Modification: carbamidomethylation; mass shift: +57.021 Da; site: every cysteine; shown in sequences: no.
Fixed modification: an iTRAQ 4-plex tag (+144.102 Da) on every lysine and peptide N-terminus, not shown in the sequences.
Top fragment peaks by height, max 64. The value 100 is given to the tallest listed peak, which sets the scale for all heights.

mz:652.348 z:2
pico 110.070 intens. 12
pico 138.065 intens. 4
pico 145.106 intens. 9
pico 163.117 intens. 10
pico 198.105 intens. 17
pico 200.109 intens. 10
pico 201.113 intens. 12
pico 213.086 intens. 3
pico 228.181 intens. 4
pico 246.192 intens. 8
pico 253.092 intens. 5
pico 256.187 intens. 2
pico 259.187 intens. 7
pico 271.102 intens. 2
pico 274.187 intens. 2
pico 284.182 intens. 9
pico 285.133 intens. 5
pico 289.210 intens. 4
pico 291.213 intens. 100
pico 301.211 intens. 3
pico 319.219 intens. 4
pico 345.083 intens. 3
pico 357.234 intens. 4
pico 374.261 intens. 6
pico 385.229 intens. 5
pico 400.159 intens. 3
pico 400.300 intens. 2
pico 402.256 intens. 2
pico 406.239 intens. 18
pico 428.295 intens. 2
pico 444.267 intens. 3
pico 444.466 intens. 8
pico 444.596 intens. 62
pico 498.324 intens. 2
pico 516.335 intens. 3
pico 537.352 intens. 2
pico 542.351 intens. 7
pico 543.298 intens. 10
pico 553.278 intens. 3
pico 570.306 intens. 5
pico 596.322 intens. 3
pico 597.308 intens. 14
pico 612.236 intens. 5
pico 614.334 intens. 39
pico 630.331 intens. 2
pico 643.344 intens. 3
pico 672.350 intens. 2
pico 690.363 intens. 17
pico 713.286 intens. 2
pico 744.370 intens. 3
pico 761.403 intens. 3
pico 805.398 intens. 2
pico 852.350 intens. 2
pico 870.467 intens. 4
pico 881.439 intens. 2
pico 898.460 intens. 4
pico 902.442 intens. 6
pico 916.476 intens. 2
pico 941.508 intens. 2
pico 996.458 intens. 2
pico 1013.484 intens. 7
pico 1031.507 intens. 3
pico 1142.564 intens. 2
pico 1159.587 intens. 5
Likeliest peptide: RTPDFHDK
Estimated probability: 90%
Could also be: none in contention
Elemental formula: C52[13C]6H90N16[15N]2O16; Calculated mass: 1302.6924 Da; Backbone bonds with an ion: 7 of 7; Stretches of unproven order: none
Peaks accounted for: 110.070 [immonium H], 213.086 [int(PD)], 253.092 [int(HD)], 274.187 [y1-NH3], 285.133 [int(FH)], 291.213 [y1], 301.211 [b1], 374.261 [a2], 385.229 [b2-NH3], 400.159 [int(DFH)], 402.256 [b2], 406.239 [y2], 543.298 [y3], 596.322 [b4-H2O], 597.308 [b4-NH3], 612.236 [int(PDFHD)], 614.334 [b4], 643.344 [prec-H2O^2], 672.350 [y4-H2O], 690.363 [y4], 744.370 [b5-NH3], 761.403 [b5], 805.398 [y5], 870.467 [a6], 881.439 [b6-NH3], 898.460 [b6], 902.442 [y6], 996.458 [b7-NH3], 1013.484 [b7]

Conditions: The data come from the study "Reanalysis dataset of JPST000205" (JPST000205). The sample comes from Homo sapiens. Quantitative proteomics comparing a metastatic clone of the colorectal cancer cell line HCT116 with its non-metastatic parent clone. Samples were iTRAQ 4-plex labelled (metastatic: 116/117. Experimental condition: strain: HCT116; material: cells; health: colorectal cancer; itraq mix: metastatic clone (116, 117) vs non-metastatic parent clone (114, 115). Digest: trypsin. Data acquired on LTQ Orbitrap Velos.